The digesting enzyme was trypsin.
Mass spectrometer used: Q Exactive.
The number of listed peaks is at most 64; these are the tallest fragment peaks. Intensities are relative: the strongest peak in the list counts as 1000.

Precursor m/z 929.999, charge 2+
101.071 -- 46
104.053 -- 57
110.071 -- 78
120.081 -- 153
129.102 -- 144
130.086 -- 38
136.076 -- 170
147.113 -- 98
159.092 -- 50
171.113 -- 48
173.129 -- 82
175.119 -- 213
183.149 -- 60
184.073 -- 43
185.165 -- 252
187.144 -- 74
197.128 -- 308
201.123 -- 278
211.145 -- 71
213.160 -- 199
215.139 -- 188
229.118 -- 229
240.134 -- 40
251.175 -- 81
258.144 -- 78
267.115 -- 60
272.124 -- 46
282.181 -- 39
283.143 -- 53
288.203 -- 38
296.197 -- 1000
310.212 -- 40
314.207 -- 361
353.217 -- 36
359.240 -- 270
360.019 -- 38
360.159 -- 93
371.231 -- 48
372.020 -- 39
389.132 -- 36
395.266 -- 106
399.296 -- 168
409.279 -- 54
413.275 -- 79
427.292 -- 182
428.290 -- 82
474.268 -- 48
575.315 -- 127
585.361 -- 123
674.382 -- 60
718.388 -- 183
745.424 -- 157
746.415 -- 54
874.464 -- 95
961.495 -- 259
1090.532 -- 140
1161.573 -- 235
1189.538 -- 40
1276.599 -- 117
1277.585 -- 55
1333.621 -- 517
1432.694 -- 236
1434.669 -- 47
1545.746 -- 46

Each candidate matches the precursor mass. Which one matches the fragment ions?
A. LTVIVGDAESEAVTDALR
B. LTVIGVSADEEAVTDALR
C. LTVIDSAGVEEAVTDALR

Answer: A
Matched b and y ions per candidate: 17 for A, 14 for B and 13 for C.

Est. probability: 0.99
Fragment ions: 296.197 b3-H2O, 1333.621 y13, 314.207 b3, 197.128 b2-H2O, 201.123 int. TV, 359.240 y3, 961.495 y9, 185.165 int. VI-CO, 1432.694 y14, 1161.573 y11, 175.119 y1, 213.160 int. VI, 215.139 b2, 427.292 b4, 399.296 a4, 745.424 y7, 1090.532 y10, 575.315 y5, 1276.599 y12, 874.464 y8, 173.129 int. TV-CO, 413.275 int. TVIV, 187.144 a2, 674.382 y6, 409.279 b4-H2O, 171.113 int. AV, 474.268 y4, 272.124 int. VGD, 288.203 y2